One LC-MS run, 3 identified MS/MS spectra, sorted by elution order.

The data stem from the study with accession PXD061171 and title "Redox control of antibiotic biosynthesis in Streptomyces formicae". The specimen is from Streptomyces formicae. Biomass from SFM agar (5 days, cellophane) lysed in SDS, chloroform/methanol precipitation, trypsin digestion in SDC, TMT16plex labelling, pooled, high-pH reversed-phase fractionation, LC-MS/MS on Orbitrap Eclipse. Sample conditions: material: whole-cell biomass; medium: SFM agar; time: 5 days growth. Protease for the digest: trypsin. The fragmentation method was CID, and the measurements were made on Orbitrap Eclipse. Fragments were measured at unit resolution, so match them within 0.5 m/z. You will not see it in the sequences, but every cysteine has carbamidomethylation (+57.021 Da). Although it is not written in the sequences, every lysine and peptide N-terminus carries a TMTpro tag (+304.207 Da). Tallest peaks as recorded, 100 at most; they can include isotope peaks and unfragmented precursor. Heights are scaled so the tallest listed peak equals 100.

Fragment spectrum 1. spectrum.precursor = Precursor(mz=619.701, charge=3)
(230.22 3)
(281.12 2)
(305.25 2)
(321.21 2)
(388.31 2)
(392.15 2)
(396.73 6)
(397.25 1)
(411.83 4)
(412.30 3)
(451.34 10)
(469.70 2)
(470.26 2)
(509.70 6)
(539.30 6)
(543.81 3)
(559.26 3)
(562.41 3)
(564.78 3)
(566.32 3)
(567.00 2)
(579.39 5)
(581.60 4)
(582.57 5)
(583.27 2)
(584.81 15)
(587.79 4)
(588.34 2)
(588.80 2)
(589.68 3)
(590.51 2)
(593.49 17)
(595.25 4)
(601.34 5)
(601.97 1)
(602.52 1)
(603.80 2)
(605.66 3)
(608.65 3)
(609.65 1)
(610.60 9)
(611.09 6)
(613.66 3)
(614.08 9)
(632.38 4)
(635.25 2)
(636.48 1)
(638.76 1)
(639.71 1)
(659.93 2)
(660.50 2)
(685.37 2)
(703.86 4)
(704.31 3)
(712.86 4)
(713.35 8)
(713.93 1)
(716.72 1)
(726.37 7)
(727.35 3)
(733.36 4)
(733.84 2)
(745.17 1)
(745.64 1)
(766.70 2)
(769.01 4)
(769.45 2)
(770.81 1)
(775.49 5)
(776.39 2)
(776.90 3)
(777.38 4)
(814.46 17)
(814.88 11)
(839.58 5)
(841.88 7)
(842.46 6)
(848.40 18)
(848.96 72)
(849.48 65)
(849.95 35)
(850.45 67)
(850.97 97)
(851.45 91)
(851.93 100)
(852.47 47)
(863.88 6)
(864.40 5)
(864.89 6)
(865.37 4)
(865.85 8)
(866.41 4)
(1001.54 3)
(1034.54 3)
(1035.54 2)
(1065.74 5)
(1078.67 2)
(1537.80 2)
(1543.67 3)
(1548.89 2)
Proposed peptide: SFPRPEIFQK 90%
Chemical formula: C75[13C]14H139N17[15N]4O21
Backbone bonds with an ion: 7 of 9
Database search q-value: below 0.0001
Organism: Streptomyces formicae
Observed mass: 1856.081 Da
Fragment annotation:
* 451.34 = y1
* 614.08 = precursor-H2O 3+
* 726.37 = y3
* 539.30 = b2
* 839.58 = y4
* 579.39 = y2
* 775.49 = b4-NH3
* 1065.74 = y6
* 703.86 = b9 2+
* 733.36 = y9 2+
* 566.32 = b7 2+
* 727.35 = y3 13C
* 776.39 = b4-NH3 13C

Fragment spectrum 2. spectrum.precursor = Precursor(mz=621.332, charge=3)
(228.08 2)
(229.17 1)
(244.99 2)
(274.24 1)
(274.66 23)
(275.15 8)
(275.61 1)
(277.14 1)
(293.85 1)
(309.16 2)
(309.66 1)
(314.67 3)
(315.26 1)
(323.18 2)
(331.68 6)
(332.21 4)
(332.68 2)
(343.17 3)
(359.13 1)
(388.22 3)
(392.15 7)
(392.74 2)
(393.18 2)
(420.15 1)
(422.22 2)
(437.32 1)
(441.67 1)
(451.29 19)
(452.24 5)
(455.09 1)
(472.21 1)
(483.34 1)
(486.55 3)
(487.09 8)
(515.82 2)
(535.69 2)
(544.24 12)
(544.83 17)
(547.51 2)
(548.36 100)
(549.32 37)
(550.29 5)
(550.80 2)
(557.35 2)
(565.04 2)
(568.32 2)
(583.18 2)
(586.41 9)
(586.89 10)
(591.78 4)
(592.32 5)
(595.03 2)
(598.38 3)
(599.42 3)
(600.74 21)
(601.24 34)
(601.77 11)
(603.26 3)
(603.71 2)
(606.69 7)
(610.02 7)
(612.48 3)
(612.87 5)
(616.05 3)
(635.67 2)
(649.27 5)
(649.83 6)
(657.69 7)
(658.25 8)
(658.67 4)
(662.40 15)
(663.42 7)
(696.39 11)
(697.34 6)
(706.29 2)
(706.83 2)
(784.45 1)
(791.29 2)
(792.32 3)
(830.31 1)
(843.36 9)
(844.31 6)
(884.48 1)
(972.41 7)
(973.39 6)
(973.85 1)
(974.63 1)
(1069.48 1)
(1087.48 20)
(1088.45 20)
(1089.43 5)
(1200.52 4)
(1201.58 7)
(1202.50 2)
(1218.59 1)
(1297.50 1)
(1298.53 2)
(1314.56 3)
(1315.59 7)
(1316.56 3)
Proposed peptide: DFEFEDLNPK 99%
Chemical formula: C73[13C]14H130N14[15N]4O26
Backbone bonds with an ion: 7 of 9
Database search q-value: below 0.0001
Organism: Streptomyces formicae
Observed mass: 1860.974 Da
Fragment annotation:
* 548.36 = y2
* 549.32 = y2 13C
* 601.24 = b7 2+
* 274.66 = y2 2+
* 1087.48 = b6
* 451.29 = y1
* 662.40 = y3
* 544.24 = b6 2+
* 696.39 = b3
* 843.36 = b4
* 663.42 = y3 13C
* 392.15 = a1
* 972.41 = b5
* 331.68 = y3 2+
* 452.24 = y1 13C
* 1200.52 = b7
* 591.78 = b7-H2O 2+
* 1314.56 = b8
* 388.22 = y4 2+
* 706.29 = b9 2+

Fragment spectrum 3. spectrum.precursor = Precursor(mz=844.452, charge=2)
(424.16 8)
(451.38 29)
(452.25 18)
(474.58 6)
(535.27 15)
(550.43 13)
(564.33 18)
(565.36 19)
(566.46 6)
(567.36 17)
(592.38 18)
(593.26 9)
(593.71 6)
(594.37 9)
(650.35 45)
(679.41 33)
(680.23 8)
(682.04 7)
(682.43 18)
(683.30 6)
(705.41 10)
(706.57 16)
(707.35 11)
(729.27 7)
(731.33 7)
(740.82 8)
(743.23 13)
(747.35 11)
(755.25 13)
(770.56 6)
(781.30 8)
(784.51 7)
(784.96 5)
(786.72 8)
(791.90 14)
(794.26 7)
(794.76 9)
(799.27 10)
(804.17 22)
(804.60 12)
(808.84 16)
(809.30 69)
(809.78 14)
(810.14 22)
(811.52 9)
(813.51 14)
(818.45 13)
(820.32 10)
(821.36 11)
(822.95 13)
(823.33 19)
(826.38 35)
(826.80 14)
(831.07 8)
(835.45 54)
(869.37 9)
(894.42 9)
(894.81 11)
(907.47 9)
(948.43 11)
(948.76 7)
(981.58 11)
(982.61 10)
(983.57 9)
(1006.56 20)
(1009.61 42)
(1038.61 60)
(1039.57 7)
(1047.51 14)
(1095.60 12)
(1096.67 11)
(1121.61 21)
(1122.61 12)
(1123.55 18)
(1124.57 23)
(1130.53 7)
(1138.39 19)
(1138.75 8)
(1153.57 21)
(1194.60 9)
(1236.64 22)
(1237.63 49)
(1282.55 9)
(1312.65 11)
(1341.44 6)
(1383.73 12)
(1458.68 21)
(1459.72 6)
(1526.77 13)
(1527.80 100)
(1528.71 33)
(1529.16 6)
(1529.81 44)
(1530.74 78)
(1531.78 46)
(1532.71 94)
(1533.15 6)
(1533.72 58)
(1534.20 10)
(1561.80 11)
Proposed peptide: TEDGGALVFFATR 90%
Chemical formula: C70[13C]7H119N17[15N]2O23
Backbone bonds with an ion: 7 of 12
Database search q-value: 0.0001
Organism: Streptomyces formicae
Observed mass: 1686.889 Da
Fragment annotation:
* 1038.61 = y10
* 650.35 = b3
* 679.41 = a4
* 1153.57 = y11
* 535.27 = b2
* 1047.51 = b8
* 981.58 = y9
* 948.43 = b7
* 1194.60 = b9
* 1282.55 = y12
* 1039.57 = y10 13C